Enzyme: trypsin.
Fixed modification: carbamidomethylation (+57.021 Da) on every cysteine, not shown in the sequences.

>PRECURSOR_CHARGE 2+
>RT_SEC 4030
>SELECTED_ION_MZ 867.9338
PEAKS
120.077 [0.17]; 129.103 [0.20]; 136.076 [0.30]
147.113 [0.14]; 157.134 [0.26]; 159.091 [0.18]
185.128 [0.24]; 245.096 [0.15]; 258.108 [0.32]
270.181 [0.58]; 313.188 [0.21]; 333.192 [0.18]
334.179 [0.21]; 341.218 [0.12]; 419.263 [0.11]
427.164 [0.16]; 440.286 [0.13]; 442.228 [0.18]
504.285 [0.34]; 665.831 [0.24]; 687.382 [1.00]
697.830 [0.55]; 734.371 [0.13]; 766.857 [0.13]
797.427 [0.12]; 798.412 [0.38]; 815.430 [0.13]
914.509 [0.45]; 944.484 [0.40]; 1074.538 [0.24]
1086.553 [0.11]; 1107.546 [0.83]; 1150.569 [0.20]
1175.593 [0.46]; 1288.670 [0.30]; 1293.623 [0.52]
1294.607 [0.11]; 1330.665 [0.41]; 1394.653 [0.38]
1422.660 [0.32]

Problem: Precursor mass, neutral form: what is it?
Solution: The calculation (m/z − 1.00728) × 2 returns 1733.853 Da.

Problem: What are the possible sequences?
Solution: ALQEWYEQPSGLWK [probable, 90%]

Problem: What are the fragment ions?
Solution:
y6+ 687.38
y9+ 1107.55
y10+ 1293.62
y8+ 944.48
y7-NH3+ 798.41
y11+ 1422.66
int. QE 258.11
imm Y 136.08
a2+ 157.13
b2+ 185.13
b3+ 313.19
y1-H2O+ 129.10
imm W 159.09
b4+ 442.23
y2+ 333.19
y1+ 147.11
y12-H2O++ 766.86
y7-H2O+ 797.43

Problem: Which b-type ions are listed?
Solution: b2, b3 and b4.

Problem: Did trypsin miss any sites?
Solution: Zero missed sites.